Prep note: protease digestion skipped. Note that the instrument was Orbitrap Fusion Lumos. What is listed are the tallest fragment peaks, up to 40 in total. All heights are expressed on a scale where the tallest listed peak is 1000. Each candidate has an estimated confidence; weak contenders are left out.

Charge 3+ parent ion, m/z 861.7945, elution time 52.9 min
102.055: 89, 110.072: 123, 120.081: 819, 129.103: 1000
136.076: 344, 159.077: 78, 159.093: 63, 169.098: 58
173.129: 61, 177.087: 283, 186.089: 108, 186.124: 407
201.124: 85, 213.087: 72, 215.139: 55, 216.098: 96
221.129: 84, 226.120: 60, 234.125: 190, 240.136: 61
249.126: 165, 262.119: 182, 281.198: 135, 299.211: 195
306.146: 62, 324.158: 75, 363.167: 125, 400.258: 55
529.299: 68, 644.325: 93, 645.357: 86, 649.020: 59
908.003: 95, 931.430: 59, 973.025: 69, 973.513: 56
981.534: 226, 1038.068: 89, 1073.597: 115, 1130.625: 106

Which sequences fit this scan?
- GKITEDTDAKLKTVVTNFLANFTG (prob. 99%)

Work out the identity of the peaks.
y2 (177.087), y3 (324.158), b2 (186.124), b3 (299.211), b4 (400.258), b5 (529.299), b6 (644.325), b9 (931.430), b17^2 (908.003), b18^2 (981.534), b19^2 (1038.068), b20^2 (1073.597), b21^2 (1130.625), y2-H2O (159.077), y3-H2O (306.146), b2-NH3 (169.098), b3-H2O (281.198), b18-NH3^2 (973.025), internal TV-CO (173.129), internal AN (186.089), internal TV (201.124), internal IT (215.139), internal TN (216.098), internal FT-CO (221.129), internal NF-CO (234.125), internal FT (249.126), internal NF (262.119), internal TNF (363.167), immonium E (102.055), immonium F (120.081)

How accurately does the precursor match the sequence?
The error is +1.0 ppm relative to the theoretical m/z of 861.7937.